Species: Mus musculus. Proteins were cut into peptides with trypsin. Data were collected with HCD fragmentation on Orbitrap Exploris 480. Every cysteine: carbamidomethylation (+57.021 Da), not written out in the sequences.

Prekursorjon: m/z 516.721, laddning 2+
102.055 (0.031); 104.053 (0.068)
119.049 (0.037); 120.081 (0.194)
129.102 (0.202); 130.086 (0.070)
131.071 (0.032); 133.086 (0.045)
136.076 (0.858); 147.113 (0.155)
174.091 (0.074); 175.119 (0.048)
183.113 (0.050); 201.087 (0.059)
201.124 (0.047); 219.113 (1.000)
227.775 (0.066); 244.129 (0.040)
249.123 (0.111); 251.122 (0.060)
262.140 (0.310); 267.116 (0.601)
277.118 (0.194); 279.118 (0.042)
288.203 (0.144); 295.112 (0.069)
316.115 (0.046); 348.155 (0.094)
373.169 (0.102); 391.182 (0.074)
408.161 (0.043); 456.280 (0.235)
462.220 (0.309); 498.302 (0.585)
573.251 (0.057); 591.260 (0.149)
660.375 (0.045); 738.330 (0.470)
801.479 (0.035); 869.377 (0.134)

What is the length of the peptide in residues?
8 residues in total.

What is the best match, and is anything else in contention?
YMFEAEDK
Conf.: 99%

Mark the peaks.
102.055 = Imm-E, 104.053 = Imm-M, 120.081 = Imm-F, 129.102 = y1-18, 130.086 = y1-17, 136.076 = Imm-Y, 147.113 = y1, 201.087 = internal EA, 244.129 = y2-18, 249.123 = internal FE-28, 251.122 = internal MF-28, 262.140 = y2, 267.116 = a2, 277.118 = internal FE, 279.118 = internal MF, 295.112 = b2, 316.115 = internal AED, 348.155 = internal FEA, 373.169 = y3-18, 391.182 = y3, 408.161 = internal MFE, 462.220 = y4, 573.251 = y5-18, 591.260 = y5, 738.330 = y6, 869.377 = y7

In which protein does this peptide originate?
Titin (Ttn, A2ASS6), residues 13698 to 13705.

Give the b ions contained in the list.
b2.

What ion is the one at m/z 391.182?
m/z 391.182 is assigned as y3, that is, the last 3 residues (EDK), charge 1+.